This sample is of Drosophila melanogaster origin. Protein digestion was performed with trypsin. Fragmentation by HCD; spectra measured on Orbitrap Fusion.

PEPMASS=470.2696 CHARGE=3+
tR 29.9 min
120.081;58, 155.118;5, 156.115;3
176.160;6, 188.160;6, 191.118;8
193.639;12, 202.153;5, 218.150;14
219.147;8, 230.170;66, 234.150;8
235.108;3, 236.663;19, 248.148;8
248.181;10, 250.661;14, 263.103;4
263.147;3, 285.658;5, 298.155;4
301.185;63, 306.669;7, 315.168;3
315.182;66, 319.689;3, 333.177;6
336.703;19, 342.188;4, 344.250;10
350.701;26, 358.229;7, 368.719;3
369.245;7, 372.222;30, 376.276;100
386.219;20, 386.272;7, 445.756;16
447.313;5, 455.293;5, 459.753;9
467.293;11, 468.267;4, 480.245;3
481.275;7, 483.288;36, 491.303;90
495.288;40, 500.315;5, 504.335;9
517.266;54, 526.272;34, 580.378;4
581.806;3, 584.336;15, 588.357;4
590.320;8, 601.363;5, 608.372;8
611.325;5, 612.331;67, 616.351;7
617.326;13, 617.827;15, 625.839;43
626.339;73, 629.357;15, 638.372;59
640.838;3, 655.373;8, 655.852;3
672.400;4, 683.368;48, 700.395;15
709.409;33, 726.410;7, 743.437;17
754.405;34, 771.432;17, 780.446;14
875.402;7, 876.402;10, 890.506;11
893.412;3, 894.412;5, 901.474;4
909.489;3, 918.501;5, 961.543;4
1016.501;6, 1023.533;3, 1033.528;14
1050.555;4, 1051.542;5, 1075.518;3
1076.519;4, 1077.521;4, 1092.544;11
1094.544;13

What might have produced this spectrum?
#1 [TMT6plex]-RNEAAFDK[TMT6plex] (prob. 0.99)

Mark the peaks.
376.276 [y1], 491.303 [y2], 638.372 [y3], 319.689 [y3^2], 709.409 [y4], 780.446 [y5], 909.489 [y6], 1023.533 [y7], 386.272 [b1], 193.639 [b1^2], 500.315 [b2], 250.661 [b2^2], 629.357 [b3], 315.182 [b3^2], 700.395 [b4], 350.701 [b4^2], 771.432 [b5], 386.219 [b5^2], 918.501 [b6], 459.753 [b6^2], 1033.528 [b7], 517.266 [b7^2], 483.288 [b2-NH3], 612.331 [b3-NH3], 306.669 [b3-NH3^2], 683.368 [b4-NH3], 342.188 [b4-NH3^2], 754.405 [b5-NH3], 901.474 [b6-NH3], 1016.501 [b7-NH3], 601.363 [a3], 672.400 [a4], 743.437 [a5], 890.506 [a6], 235.108 [int FD-CO], 263.103 [int FD], 120.081 [Imm-F], 230.170 [whole tag]

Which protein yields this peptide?
Glycine N-methyltransferase (Gnmt, Q9VG42), residues 106 to 113.